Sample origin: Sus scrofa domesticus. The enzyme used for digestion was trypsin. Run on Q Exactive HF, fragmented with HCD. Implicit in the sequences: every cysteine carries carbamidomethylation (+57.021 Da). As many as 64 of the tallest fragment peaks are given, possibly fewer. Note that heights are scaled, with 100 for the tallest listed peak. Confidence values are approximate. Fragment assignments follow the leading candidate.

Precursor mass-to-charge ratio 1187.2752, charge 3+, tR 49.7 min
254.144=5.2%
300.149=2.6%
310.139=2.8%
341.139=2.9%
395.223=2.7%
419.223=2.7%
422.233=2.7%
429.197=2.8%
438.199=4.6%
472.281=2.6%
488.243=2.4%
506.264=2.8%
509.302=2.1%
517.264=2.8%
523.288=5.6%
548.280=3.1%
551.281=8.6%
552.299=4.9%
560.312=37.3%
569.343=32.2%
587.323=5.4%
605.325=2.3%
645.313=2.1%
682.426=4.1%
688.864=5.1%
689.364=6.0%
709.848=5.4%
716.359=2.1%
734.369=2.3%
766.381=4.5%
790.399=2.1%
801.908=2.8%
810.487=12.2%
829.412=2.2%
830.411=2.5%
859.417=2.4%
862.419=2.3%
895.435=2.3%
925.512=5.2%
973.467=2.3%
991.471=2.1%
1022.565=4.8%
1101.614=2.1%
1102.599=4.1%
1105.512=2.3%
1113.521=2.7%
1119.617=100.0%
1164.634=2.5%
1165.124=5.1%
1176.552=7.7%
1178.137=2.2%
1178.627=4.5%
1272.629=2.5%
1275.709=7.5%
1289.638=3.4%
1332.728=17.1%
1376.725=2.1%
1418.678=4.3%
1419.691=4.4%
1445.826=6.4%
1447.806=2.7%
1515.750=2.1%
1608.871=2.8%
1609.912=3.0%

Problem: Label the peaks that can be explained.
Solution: 310.139 [internal PPD], 419.223 [b4], 429.197 [internal ELAD], 438.199 [internal PPDQ], 472.281 [y4], 488.243 [b5-H2O], 506.264 [b5], 551.281 [internal PPDQL], 560.312 [y10²⁺], 569.343 [y5], 587.323 [b6-H2O], 605.325 [b6], 682.426 [y6], 716.359 [b7-H2O], 734.369 [b7], 810.487 [y7], 862.419 [b8], 925.512 [y8], 973.467 [b9-H2O], 991.471 [b9], 1022.565 [y9], 1101.614 [y10-H2O], 1102.599 [y10-NH3], 1105.512 [b10], 1119.617 [y10], 1176.552 [b11], 1272.629 [b12-NH3], 1275.709 [y12], 1289.638 [b12], 1332.728 [y13], 1418.678 [b13], 1419.691 [b13 M+1], 1445.826 [y14], 1608.871 [y15]

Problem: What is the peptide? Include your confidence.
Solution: ATVFSVEQENALELADAYYLGGVPPDQLPPSLR
How sure: 99%
Lower-ranked matches: none found

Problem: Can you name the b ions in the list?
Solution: b4, b5, b6, b7, b8, b9, b10, b11, b12 and b13.